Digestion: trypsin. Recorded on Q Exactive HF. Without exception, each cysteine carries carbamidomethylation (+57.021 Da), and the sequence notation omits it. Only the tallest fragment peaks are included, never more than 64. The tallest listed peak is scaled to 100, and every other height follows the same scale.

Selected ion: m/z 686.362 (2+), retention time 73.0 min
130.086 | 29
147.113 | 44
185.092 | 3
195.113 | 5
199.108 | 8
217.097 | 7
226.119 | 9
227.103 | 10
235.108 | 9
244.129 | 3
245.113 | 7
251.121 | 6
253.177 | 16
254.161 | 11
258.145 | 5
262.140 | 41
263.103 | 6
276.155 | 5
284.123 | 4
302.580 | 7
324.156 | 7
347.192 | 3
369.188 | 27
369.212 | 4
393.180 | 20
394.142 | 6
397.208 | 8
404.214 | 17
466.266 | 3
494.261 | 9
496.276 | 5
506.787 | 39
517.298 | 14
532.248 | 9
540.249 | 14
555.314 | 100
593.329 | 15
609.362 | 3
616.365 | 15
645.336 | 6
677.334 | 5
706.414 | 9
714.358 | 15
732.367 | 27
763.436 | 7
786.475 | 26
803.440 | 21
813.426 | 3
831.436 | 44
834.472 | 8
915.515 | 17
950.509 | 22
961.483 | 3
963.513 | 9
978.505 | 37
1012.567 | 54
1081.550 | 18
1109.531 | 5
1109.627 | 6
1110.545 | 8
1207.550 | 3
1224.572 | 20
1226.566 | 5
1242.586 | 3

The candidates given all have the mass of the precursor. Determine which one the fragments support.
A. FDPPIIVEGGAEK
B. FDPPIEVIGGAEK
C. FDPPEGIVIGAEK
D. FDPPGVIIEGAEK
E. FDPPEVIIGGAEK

Select C (FDPPEGIVIGAEK).

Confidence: 0.99
Ions assigned: y1-NH3+ (130.086), y1+ (147.113), internal PP (195.113), internal PE-CO (199.108), internal PE (227.103), a2+ (235.108), y2-H2O+ (258.145), b2+ (263.103), y2+ (276.155), internal PEG (284.123), internal PPE (324.156), y3+ (347.192), internal PEGI (397.208), y4+ (404.214), internal PPEGI (494.261), internal PEGIV (496.276), y10++ (506.787), y5+ (517.298), y11++ (555.314), internal PPEGIV (593.329), internal PEGIVI (609.362), y6+ (616.365), y8+ (786.475), y9+ (915.515), y10+ (1012.567), y11+ (1109.627)
Probable co-eluting peptide: RPDYISVFMDK (2+), giving b2+ (254.161), y2+ (262.140), b3+ (369.188), y3+ (393.180), b4+ (532.248), y4+ (540.249), b5+ (645.336), b6+ (732.367), b7+ (831.436), b8+ (978.505), b10+ (1224.572)